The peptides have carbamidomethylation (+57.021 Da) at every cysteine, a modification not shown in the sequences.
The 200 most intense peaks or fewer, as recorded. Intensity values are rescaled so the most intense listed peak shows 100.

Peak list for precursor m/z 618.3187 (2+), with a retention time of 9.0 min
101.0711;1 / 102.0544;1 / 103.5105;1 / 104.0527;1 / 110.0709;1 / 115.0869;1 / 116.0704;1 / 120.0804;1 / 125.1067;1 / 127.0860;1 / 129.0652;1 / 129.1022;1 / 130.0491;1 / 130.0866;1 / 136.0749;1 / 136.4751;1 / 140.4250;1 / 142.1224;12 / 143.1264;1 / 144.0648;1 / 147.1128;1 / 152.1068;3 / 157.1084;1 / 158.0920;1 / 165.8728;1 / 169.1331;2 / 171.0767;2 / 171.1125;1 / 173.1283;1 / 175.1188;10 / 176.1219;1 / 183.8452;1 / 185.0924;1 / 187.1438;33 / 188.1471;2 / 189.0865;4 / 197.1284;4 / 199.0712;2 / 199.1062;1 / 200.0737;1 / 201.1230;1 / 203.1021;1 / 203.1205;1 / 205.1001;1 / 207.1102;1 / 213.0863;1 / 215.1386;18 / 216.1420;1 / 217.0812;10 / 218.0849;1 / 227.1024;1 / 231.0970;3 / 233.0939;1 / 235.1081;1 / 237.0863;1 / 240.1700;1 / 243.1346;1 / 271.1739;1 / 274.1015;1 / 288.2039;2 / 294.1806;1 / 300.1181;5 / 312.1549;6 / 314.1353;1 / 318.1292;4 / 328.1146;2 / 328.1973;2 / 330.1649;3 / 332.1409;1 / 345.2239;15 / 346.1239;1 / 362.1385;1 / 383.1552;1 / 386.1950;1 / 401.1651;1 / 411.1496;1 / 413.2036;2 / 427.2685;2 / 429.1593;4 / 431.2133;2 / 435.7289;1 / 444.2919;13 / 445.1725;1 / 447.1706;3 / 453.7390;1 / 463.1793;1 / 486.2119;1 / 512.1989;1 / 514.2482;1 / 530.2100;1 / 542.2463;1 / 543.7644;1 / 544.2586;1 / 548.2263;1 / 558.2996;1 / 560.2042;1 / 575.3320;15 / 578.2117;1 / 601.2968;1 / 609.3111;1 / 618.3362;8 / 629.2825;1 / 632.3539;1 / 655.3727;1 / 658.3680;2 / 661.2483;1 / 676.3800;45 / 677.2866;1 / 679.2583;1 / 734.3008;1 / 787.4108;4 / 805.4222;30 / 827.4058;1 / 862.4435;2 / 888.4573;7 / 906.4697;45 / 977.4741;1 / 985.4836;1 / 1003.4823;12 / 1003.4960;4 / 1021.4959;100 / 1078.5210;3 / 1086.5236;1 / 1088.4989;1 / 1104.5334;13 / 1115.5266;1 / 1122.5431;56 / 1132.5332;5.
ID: ITDTETMVGIR (99%)
PTMs: none | Elemental formula: C51H90N14O19S | Explained intensity: 85% | Bonds covered: 10 of 10 | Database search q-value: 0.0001
Labelled peaks:
102.05 → immonium E
104.05 → immonium M
157.11 → y1-H2O+
158.09 → y1-NH3+
171.11 → int(GI)
175.12 → y1+
176.12 → y1+ isotope
187.14 → a2+
188.15 → a2+ isotope
189.09 → int(TD-CO)
197.13 → b2-H2O+
199.07 → int(TD-H2O)
200.07 → int(TD-H2O) isotope
203.10 → int(TE-CO)
205.10 → int(TM-CO)
213.09 → int(TE-H2O)
215.14 → b2+
216.14 → b2+ isotope
217.08 → int(TD)
218.08 → int(TD) isotope
231.10 → int(TE)
233.09 → int(TM)
271.17 → y2-NH3+
288.20 → y2+
300.12 → int(TDT-H2O)
312.15 → b3-H2O+
318.13 → int(TDT)
328.11 → int(DTE-H2O)
328.20 → y3-NH3+
330.16 → b3+
345.22 → y3+
346.12 → int(DTE)
362.14 → int(ETM)
413.20 → b4-H2O+
427.27 → y4-NH3+
431.21 → b4+
444.29 → y4+
447.17 → int(TDTE)
453.74 → y8++
542.25 → b5-H2O+
575.33 → y5+
609.31 → precursor-H2O++
658.37 → y6-H2O+
676.38 → y6+
787.41 → y7-H2O+
805.42 → y7+
888.46 → y8-H2O+
906.47 → y8+
1003.48 → y9-H2O+
1021.50 → y9+
1104.53 → y10-H2O+
1122.54 → y10+

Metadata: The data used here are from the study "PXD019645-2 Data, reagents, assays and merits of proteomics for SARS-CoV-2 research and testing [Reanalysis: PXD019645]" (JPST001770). The digestion used trypsin. The spectra were recorded on Orbitrap Fusion Lumos.